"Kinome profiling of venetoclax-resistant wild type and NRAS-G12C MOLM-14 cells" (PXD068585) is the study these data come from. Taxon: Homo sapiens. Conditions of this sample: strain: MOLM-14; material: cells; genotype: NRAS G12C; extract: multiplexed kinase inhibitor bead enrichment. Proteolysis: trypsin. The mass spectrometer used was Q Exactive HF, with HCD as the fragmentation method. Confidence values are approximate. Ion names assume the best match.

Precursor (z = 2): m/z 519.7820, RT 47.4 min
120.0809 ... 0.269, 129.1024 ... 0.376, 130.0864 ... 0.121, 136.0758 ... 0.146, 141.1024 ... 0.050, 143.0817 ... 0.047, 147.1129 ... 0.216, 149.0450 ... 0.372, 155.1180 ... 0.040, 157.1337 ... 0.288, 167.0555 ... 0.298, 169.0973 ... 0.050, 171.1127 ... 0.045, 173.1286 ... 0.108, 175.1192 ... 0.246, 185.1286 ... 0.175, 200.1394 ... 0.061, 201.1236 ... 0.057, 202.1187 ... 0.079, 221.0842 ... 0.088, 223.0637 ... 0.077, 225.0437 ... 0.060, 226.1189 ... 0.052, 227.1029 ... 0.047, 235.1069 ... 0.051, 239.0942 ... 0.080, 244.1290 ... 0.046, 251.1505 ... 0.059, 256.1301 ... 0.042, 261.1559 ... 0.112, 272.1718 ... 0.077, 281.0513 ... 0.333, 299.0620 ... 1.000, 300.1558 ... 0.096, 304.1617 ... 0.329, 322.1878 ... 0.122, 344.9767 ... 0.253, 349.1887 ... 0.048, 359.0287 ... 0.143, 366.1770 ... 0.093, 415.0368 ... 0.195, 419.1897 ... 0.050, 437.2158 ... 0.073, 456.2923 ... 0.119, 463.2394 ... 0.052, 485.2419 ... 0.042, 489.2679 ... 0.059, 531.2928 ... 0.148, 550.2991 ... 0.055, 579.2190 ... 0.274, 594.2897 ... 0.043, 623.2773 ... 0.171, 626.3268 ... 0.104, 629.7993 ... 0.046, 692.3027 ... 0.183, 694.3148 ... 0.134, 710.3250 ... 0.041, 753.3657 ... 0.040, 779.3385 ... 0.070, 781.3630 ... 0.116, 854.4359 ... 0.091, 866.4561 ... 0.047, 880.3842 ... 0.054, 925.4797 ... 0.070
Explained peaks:
- 147.1129: y1+
- 261.1559: y2+
- 489.2679: y4+
- 626.3268: y5+
- 854.4359: y7+
- 925.4797: y8+
- 463.2394: y8++
- 185.1286: b2+
- 300.1558: b3+
- 550.2991: b5+
- 129.1024: y1-H2O+
- 130.0864: y1-NH3+
- 244.1290: y2-NH3+
- 157.1337: a2+
Possible identities:
  LADLHLDNK (very high)
PTMs: none | Backbone bonds with an ion: 7 of 8 | From protein: Ketosamine-3-kinase (FN3KRP, Q9HA64) | Protein positions: 107-115 | Peptide ends: one end was not made by the enzyme